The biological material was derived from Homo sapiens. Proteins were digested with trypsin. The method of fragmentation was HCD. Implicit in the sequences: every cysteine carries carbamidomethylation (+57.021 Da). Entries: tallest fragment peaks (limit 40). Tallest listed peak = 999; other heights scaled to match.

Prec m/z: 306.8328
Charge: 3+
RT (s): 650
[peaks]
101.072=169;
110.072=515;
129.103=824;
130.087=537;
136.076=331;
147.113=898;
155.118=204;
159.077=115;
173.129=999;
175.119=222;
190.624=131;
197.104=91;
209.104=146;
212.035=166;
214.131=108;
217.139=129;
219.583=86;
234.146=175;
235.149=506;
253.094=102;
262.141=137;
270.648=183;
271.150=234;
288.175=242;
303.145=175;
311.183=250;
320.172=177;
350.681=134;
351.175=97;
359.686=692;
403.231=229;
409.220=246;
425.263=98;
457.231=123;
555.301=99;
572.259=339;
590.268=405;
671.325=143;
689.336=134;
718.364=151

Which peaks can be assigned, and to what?
- 147.113: y1
- 262.141: y2
- 555.301: y4
- 718.364: y5
- 359.686: y5²⁺
- 409.220: y6²⁺
- 129.103: y1-H2O
- 130.087: y1-NH3
- 350.681: y5-H2O²⁺
- 351.175: y5-NH3²⁺
- 320.172: b5-H2O²⁺
- 173.129: a2
- 253.094: int. HD
- 457.231: int. YRH
- 572.259: int. YRHD
- 110.072: immonium H
- 136.076: immonium Y

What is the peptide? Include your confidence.
TVYRHDK, 0.99

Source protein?
Ras-related protein Rab-3D (RAB3D, O95716), residues 63 to 69.

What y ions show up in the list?
y1, y2, y4, y5 and y6.

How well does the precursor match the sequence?
From the calculated m/z, 306.8312, an error of +5.1 ppm follows.